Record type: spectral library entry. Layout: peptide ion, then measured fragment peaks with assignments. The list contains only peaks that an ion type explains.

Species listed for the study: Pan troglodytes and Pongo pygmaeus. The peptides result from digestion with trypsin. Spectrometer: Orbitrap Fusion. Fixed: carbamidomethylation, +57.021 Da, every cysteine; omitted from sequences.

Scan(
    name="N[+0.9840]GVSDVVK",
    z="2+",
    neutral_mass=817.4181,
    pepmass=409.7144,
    ms2={129.102: (83, "y1-H2O"), 130.085: (22, "y1-NH3"), 145.060: (68, "a2"), 147.113: (102, "y1"), 173.054: (127, "b2"), 244.128: (76, "a3"), 246.180: (65, "y2"), 254.114: (17, "b3-H2O"), 272.125: (29, "b3"), 302.133: (55, "internal VSD"), 345.249: (35, "y3"), 401.198: (30, "prec-NH3^2+"), 456.168: (14, "b5-H2O"), 460.275: (45, "y4"), 547.304: (1000, "y5"), 555.241: (13, "b6-H2O"), 573.252: (14, "b6"), 646.375: (311, "y6"), 703.401: (185, "y7")}
)
Estimated confidence: 0.99